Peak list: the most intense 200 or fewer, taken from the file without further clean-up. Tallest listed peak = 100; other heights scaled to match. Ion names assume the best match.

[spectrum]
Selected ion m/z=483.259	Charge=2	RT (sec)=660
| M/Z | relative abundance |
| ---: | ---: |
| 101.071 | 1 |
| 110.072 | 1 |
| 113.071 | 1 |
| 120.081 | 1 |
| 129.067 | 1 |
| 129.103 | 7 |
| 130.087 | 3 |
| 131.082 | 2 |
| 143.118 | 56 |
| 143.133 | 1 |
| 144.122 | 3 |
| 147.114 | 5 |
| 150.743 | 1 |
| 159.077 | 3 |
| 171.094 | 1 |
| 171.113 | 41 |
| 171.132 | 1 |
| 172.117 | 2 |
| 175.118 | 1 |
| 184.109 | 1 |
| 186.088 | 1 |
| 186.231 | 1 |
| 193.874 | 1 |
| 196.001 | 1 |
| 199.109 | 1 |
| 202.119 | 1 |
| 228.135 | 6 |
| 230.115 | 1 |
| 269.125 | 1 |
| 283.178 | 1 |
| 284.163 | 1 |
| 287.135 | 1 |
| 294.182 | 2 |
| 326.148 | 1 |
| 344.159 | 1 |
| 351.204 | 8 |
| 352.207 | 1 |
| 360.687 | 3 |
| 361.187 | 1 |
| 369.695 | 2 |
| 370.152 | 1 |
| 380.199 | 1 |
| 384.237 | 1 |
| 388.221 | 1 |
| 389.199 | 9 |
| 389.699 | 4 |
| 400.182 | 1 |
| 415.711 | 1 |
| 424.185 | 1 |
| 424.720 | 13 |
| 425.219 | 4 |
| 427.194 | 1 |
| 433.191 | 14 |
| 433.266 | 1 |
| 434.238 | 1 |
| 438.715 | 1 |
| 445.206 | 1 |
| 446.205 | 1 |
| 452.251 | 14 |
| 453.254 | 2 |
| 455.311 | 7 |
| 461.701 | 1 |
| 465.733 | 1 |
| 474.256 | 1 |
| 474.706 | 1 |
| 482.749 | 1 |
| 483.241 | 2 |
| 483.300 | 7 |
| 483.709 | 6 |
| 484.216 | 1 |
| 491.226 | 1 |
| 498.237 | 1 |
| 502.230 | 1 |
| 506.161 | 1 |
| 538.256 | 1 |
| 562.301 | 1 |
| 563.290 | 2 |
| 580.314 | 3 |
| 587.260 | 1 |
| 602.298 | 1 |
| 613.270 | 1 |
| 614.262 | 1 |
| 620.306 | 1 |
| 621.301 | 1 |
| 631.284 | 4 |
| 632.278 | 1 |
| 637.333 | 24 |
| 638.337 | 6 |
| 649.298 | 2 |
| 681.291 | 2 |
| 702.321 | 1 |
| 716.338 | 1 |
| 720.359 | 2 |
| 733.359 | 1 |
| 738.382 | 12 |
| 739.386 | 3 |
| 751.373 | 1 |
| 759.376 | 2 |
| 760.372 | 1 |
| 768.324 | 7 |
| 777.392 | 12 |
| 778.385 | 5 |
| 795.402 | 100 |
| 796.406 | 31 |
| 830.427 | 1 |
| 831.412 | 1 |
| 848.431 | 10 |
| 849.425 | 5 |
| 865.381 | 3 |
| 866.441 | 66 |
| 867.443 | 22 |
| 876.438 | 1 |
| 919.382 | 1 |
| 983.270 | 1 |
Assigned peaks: y1 +K = 147.114 | y2 +F = 294.182 | y3 +G = 351.204 | y4 +T = 452.251 | y5 +Q = 580.314 | y6 +G = 637.333 | y7 +T = 738.382 | y7++ = 369.695 | y8 +G = 795.402 | y9 +A = 866.441 | b2 +VA = 171.113 | b3 +G = 228.135 | y1-H2O = 129.103 | y1-NH3 = 130.087 | y4-H2O = 434.238 | y5-H2O = 562.301 | y5-NH3 = 563.290 | y6-NH3 = 620.306 | y7-H2O++ = 360.687 | y8-H2O = 777.392 | y8-H2O++ = 389.199 | y9-H2O = 848.431 | y9-H2O++ = 424.720 | a2 = 143.118 | p-H2O++ = 474.256 | int(AG) = 129.067 | int(GT-CO) = 131.082 | int(GT) = 159.077 | int(GQ) = 186.088 | int(QT-CO) = 202.119 | int(QT) = 230.115 | int(TGQ-H2O) = 269.125 | int(TGQ) = 287.135 | int(GTGQ) = 344.159 | imm. Q = 101.071 | imm. F = 120.081 | a2 M+1 = 144.122 | b2 M+1 = 172.117 | y3 M+1 = 352.207 | y7-H2O++ M+1 = 361.187 | y8-H2O++ M+1 = 389.699 | y9-H2O++ M+1 = 425.219 | y4 M+1 = 453.254 | y6 M+1 = 638.337 | y7 M+1 = 739.386 | y8 M+1 = 796.406 | y9 M+1 = 867.443
Likeliest peptide: VAGTGQTGFK (confidence 0.99)
Elemental formula: C42H68N12O14; Monoisotopic mass: 964.4978 Da; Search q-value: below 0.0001; Observed mass: 964.503 Da; Order taken from the database: none

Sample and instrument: organism=Desulfofundulus sp. TPOSR. Recorded for this sample: strain: TPOSR (DSM 110707); genome: GCF_011393055.1; material: cells; treatment: lactate (20 mM) as electron donor; time: mid-exponential phase. Digestion of the proteins employed trypsin. These are HCD spectra acquired on Orbitrap Exploris 480.